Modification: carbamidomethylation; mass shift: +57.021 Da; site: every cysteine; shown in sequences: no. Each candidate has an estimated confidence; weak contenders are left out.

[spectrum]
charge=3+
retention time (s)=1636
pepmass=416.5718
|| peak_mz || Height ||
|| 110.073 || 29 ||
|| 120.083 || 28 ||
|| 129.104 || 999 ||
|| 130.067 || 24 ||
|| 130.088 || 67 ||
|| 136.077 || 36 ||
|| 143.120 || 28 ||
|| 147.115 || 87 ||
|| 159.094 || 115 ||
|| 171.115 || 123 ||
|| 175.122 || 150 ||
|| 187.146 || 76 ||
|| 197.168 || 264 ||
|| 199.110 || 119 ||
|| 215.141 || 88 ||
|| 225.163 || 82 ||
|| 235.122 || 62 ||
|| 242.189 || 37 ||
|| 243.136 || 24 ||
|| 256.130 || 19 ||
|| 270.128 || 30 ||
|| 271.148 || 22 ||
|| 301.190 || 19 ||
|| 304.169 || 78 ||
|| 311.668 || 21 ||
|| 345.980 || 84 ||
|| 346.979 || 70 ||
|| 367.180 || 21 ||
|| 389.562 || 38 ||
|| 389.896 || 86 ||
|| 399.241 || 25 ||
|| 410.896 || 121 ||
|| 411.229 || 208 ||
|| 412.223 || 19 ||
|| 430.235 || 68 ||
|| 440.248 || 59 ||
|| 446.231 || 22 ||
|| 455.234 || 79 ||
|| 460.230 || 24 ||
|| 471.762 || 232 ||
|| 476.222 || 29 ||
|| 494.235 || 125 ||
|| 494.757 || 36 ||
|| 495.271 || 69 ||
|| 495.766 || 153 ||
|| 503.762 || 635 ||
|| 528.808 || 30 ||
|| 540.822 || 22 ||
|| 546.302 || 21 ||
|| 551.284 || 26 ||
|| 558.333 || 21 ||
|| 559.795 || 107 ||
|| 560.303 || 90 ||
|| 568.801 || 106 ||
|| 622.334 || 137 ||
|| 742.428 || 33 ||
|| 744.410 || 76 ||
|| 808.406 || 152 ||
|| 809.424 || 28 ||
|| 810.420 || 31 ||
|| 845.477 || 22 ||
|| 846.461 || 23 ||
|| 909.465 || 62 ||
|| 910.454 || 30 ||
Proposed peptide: KLPTN(deam)AQSFIK
Reliability: moderate, 70%
Competing matches: KLPTNAQ(deam)SFIK - very weak, 30%
The site of the modification is ambiguous.
Annotated peaks for the leading candidate:
120.083 → F immonium
130.088 → y1-NH3
147.115 → y1
225.163 → b2-NH3
242.189 → b2
410.896 → precursor-NH3+++
412.223 → b8-H2O++
446.231 → y8-H2O++
455.234 → y8++
494.757 → b9++
503.762 → y9++
560.303 → y10++
808.406 → y7
909.465 → y8

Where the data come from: Species: Homo sapiens. The method of fragmentation was HCD.